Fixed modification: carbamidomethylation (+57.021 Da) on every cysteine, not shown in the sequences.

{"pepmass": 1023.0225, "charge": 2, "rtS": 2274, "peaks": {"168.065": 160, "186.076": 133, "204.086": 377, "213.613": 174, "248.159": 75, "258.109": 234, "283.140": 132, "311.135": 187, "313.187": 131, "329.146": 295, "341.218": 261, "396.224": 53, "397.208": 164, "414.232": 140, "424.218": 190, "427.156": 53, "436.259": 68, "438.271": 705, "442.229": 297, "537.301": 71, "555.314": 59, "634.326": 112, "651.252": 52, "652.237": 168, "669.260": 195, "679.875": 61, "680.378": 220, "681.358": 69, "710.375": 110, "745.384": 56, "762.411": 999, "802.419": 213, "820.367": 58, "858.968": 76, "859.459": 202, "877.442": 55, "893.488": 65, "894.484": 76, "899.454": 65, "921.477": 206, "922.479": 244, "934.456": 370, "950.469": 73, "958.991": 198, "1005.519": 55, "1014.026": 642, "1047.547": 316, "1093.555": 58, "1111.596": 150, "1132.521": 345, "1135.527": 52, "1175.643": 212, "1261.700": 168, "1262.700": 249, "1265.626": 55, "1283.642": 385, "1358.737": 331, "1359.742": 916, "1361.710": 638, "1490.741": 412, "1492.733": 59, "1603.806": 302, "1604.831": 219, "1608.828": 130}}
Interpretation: EGAALLEGEKLGDTRQETK
Certainty: probable, 90%
Formula: C85H145N25O33
Matched intensity: 51%
Bond coverage: 11 of 18
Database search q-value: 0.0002
Observed mass: 2044.030 Da
Residues whose order the peaks leave open: E1-A3, G8-E9, T14-E17, T18-K19
Assignments:
ion	m/z
y6	762.411
prec-H2O 2+	1014.026
y12	1361.710
y13	1490.741
b13	1283.642
y8	934.456
y9	1047.547
y14	1603.806
b5	442.229
b4	329.146
b3	258.109
y14 2+	802.419
y10	1175.643
y17-NH3 2+	921.477
b5-H2O	424.218
b4-H2O	311.135
b11	1111.596
a5	414.232
internal GAAL	313.187
y15 2+	858.968
y16 2+	894.484
y2	248.159
b6-H2O	537.301
y12 2+	681.358
b17 2+	899.454
b6	555.314
y6-NH3	745.384
y7	877.442
b13-H2O	1265.626

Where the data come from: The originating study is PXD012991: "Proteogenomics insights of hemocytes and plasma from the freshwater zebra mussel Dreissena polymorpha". The origin of the sample is Dreissena polymorpha. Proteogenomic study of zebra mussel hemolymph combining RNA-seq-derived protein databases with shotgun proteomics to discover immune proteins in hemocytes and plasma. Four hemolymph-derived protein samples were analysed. The digestion used trypsin. Instrument used: Q Exactive.